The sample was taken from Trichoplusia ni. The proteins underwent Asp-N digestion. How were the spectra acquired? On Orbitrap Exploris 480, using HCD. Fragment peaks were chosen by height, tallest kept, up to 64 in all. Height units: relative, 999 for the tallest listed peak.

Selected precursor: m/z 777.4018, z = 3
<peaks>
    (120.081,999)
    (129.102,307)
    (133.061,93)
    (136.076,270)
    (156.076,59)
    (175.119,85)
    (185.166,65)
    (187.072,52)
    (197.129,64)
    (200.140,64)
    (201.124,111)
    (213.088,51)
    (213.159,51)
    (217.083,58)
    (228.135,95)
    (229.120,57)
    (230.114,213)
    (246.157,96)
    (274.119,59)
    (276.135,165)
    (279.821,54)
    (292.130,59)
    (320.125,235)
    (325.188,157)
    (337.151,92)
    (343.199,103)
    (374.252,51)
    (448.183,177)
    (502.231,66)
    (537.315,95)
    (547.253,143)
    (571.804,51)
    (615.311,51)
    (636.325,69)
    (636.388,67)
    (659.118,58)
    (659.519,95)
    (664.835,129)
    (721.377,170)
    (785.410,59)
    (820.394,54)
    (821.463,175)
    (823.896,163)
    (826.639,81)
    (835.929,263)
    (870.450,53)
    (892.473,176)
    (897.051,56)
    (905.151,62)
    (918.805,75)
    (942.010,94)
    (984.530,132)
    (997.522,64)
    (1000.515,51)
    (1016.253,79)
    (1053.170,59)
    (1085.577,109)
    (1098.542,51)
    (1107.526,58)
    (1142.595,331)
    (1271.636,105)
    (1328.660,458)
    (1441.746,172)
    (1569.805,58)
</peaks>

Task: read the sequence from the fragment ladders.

Precursor: m/z 777.4018; charge: 3+; neutral mass: 2329.184 Da.

y series, C-terminal end first, starting from the mass of water plus a proton (19.018):
y1 175.119: +156.101 = R
y2 246.157: +71.038 = A
y3 374.252: +128.095 = K
y4 537.315: +163.063 = Y
y5 636.388: +99.073 = V
y7 821.463: +185.075 = a gap consistent with A + N, or G + Q
y8 984.530: +163.067 = Y
y9 1085.577: +101.047 = T
y10 1142.595: +57.018 = G
y11 1271.636: +129.041 = E
y12 1328.660: +57.024 = G
y13 1441.746: +113.086 = L/I
y14 1569.805: +128.059 = Q
From the last y ion to the intact peptide (MH+): 760.39 = a stretch of undetermined residues

Series: b; read from: N-terminus; start: a proton (1.007):
b ion 320.125: +319.118 = a stretch of undetermined residues
b ion 448.183: +128.058 = Q
b ion 547.253: +99.070 = V

Between the cleavages of b 547.253 and y 1569.805, by the precursor mass: 214.14 = a gap consistent with L/I + T

Together the steps give {319.118}QV{214.14}QLGEGTY{185.075}VYKAR, with each open stretch written as its mass. L is written for L/I.

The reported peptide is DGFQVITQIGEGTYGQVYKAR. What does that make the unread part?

319.118 Da is DGF, whose residues add up to 319.117.
214.14 Da is IT, whose residues add up to 214.132.
185.075 Da is GQ, whose residues add up to 185.080.
Peptide mass: 2329.170 Da (calculated).

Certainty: 0.99
Peak labels:
175.119	y1+
246.157	y2+
374.252	y3+
537.315	y4+
636.388	y5+
821.463	y7+
984.530	y8+
1085.577	y9+
1142.595	y10+
571.804	y10++
1271.636	y11+
636.325	y11++
1328.660	y12+
664.835	y12++
1441.746	y13+
721.377	y13++
1569.805	y14+
785.410	y14++
835.929	y15++
892.473	y16++
942.010	y17++
320.125	b3+
448.183	b4+
547.253	b5+
997.522	y18-NH3++
292.130	a3+
185.166	internal-VI-CO
187.072	internal-GE
200.140	internal-KA
213.159	internal-VI
228.135	internal-QV
230.114	internal-TQ
276.135	internal-FQ
325.188	internal-ITQ-H2O
343.199	internal-ITQ
120.081	imm F
136.076	imm Y